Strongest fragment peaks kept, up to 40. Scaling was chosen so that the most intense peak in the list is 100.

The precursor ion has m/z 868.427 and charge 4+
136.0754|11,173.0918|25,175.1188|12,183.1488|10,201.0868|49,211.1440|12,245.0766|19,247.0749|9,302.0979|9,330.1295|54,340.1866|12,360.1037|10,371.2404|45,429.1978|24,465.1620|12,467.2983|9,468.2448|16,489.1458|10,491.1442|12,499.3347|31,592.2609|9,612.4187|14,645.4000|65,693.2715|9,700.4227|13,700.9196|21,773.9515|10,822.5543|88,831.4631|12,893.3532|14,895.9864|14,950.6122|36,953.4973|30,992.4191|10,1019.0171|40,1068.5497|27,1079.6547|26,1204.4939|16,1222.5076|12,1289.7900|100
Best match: AEEVYGEDVETLVMDEDEQPLEQPIIKPVR
Match confidence: very high
Elemental formula: C151H240N36O55S; Cleavages seen: 21 of 29; Neutral mass: 3469.679 Da; Peptide ends: one end was not made by the enzyme
What each peak is:
136.0754|11 = immonium Y,173.0918|25 = a2,175.1188|12 = y1,183.1488|10 = internal-PL-CO,201.0868|49 = b2,211.1440|12 = internal-PL,245.0766|19 = internal-ED,247.0749|9 = internal-MD,302.0979|9 = internal-GED,330.1295|54 = b3,340.1866|12 = internal-PLE,360.1037|10 = internal-DED,371.2404|45 = y3,429.1978|24 = b4,465.1620|12 = internal-YGED,467.2983|9 = y8-NH3++,468.2448|16 = internal-EQPL,489.1458|10 = internal-DEDE,491.1442|12 = internal-MDED,499.3347|31 = y4,592.2609|9 = b5,612.4187|14 = y5,645.4000|65 = y11++,693.2715|9 = ?,700.4227|13 = y12-H2O++,700.9196|21 = y12-NH3++,773.9515|10 = y13++,822.5543|88 = y7,831.4631|12 = y14++,893.3532|14 = b8,895.9864|14 = y15++,950.6122|36 = y8,953.4973|30 = y16++,992.4191|10 = b9,1019.0171|40 = y17++,1068.5497|27 = y18++,1079.6547|26 = y9,1204.4939|16 = b11-H2O,1222.5076|12 = b11,1289.7900|100 = y11

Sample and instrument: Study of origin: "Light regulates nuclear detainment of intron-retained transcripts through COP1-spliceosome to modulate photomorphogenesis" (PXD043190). Derived from Arabidopsis thaliana. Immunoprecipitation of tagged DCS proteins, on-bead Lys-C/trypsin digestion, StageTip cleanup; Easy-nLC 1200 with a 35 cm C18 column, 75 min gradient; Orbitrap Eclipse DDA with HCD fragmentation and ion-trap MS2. The sample: genotype: DCS3 overexpression (HA tag); treatment: immunoprecipitation bait DCS3 (HA tag). Protein digestion was performed with trypsin. The spectra were recorded with HCD fragmentation.